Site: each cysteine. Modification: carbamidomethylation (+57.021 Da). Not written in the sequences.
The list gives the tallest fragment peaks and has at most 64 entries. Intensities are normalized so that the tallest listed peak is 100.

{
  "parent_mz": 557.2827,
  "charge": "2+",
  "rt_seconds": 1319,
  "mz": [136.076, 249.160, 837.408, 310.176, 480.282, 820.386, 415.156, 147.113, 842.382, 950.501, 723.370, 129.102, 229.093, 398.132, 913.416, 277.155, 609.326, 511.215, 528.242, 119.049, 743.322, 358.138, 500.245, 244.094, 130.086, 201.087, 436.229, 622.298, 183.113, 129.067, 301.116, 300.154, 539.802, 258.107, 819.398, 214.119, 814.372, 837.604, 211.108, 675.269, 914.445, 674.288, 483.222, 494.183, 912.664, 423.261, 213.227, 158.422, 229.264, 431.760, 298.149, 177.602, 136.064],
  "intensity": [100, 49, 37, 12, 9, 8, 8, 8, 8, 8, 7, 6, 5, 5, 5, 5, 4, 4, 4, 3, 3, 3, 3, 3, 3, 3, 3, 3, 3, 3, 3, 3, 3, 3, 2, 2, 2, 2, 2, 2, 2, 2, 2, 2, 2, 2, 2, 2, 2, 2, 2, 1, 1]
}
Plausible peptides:
#1 YINNEGLYK - 99%
Mods: none
Molecular formula: C51H76N12O16
Monoisotopic mass: 1112.5502 Da
Matched intensity: 76%
Identified fragments: 129.102 y(1)-H2O; 130.086 y(1)-NH3; 136.076 immonium Y; 147.113 y(1); 229.093 int NN; 244.094 int NE; 249.160 a(2); 277.155 b(2); 300.154 int EGL; 301.116 int NEG; 310.176 y(2); 358.138 int NNE; 415.156 int NNEG; 423.261 y(3); 480.282 y(4); 609.326 y(5); 723.370 y(6); 819.398 y(7)-H2O; 820.386 y(7)-NH3; 837.408 y(7); 950.501 y(8)

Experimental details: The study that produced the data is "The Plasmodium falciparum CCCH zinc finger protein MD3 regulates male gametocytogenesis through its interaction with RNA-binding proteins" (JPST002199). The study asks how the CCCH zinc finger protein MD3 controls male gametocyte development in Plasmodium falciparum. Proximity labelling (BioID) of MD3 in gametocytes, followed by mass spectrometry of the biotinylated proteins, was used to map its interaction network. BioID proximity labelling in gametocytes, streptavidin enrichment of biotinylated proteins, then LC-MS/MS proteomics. Experimental condition: organism: Plasmodium falciparum. The protease here was trypsin. Fragmentation = HCD.